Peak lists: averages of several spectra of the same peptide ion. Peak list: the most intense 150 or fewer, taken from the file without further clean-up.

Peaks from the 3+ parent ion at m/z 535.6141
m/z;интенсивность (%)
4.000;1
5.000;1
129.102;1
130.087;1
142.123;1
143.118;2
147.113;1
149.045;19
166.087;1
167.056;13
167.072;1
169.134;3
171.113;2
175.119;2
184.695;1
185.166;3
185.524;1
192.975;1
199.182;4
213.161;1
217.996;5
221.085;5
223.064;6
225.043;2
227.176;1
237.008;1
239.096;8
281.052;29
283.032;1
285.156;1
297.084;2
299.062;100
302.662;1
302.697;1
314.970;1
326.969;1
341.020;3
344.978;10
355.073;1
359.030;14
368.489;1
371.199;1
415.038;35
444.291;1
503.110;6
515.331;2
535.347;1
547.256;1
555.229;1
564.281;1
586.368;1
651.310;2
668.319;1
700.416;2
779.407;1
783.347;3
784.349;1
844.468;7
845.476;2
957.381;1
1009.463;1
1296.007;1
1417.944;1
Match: VLAVNVDDKSPYER, probability 90%
Modified residues: none; Formula: C70H113N19O24; Matched intensity: 3%; Residues whose order the peaks leave open: V1-L2, A3-V6, P11-E13
Labelled peaks: a2+ = 185.166, y1+ = 175.119, y5+ = 651.310, y4+ = 564.281, y6+ = 779.407, b2+ = 213.161, y8+ = 1009.463, y4-NH3+ = 547.256

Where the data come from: Organism(s): Escherichia coli. Note that fragmentation was by HCD.